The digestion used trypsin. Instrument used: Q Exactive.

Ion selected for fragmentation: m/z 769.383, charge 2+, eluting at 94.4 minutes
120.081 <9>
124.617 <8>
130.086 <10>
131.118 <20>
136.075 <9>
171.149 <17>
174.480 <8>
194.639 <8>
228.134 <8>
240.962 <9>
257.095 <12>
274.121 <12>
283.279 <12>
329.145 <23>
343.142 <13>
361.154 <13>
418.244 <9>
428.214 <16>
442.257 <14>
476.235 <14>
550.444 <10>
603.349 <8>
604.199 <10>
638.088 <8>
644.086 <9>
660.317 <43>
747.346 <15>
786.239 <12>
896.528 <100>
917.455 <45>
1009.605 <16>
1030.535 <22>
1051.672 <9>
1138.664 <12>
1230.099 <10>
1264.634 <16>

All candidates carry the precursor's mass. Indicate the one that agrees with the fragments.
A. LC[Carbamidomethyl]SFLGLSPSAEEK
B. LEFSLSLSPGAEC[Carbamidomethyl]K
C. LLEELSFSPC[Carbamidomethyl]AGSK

Answer: A, LC[Carbamidomethyl]SFLGLSPSAEEK. The b and y ion matches total 8 for A, 0 for B and 0 for C.

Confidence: 0.99
Peak labels:
y4+ 476.235
y6+ 660.317
y7+ 747.346
y9+ 917.455
y10+ 1030.535
y12+ 1264.634
b2+ 274.121
b3+ 361.154
y1-NH3+ 130.086
b3-H2O+ 343.142
imm(F) 120.081